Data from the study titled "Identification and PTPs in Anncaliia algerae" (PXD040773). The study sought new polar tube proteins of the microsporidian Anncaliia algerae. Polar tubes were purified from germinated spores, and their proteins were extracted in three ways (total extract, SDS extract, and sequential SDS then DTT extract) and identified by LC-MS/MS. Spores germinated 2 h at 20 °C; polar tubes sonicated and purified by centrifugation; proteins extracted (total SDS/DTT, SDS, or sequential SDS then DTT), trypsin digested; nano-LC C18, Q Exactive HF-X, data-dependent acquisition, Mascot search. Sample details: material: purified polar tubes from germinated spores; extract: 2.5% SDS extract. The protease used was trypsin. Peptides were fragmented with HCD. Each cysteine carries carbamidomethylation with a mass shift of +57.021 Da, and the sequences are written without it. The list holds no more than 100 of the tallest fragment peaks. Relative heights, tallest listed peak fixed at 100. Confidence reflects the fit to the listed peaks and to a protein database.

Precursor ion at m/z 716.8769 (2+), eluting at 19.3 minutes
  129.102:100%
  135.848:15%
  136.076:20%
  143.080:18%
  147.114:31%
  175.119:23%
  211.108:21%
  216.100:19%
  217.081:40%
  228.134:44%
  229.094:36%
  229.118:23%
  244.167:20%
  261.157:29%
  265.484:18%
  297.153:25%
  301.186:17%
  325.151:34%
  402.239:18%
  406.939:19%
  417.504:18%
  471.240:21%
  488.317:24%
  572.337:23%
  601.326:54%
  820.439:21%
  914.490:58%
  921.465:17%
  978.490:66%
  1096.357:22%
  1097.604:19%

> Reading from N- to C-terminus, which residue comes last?
K (lysine).

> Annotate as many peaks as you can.
mz,ion
129.102,y1-H2O
978.490,y10
914.490,y10-CH4SO
228.134,b2
229.094,internal NGG
325.151,b4-NH3
147.114,y1
572.337,y6
820.439,y8
211.108,b2-NH3
244.167,y2
402.239,y4
301.186,y3
921.465,y9

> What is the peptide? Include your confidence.
LNGGLGTTM[Oxidation]GLTGPK (high)

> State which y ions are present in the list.
y1, y2, y3, y4, y6, y8, y9 and y10.

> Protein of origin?
UTP--glucose-1-phosphate uridylyltransferase (H312_00480, A0A059F400), residues 91 to 105.

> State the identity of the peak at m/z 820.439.
The peak at m/z 820.439 belongs to y8, i.e. the last 8 residues (TMGLTGPK), charge 1+.

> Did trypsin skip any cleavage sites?
Missed sites: 0.